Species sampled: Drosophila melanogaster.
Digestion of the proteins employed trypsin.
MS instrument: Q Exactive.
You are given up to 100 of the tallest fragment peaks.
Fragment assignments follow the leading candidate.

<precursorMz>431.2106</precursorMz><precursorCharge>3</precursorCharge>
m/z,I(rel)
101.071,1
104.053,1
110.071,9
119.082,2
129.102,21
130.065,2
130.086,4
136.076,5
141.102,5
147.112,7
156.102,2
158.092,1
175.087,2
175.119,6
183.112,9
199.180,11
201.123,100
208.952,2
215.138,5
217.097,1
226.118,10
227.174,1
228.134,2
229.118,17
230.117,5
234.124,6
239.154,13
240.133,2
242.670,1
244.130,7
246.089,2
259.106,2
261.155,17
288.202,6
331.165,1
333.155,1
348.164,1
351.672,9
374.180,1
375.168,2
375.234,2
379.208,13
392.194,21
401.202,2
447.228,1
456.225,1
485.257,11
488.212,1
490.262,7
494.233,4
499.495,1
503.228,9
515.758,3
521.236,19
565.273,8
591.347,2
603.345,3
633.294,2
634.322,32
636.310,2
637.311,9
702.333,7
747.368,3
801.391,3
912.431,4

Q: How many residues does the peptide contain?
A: Peptide length = 11 residues.

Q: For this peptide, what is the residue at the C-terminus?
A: Residue: arginine (R).

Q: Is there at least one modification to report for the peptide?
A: None.

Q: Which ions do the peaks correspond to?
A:
Q immonium 101.071
H immonium 110.071
y1-17 158.092
y1 175.119
a2 234.124
y6^2 351.672
y3 379.208
y7-18^2 392.194
y7^2 401.202
y8-18^2 456.225
y4 494.233
y9^2 515.758
y5 565.273
y6 702.333
y7 801.391
y8-17 912.431

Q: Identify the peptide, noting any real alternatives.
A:
* NFTQVHADFGR - 99%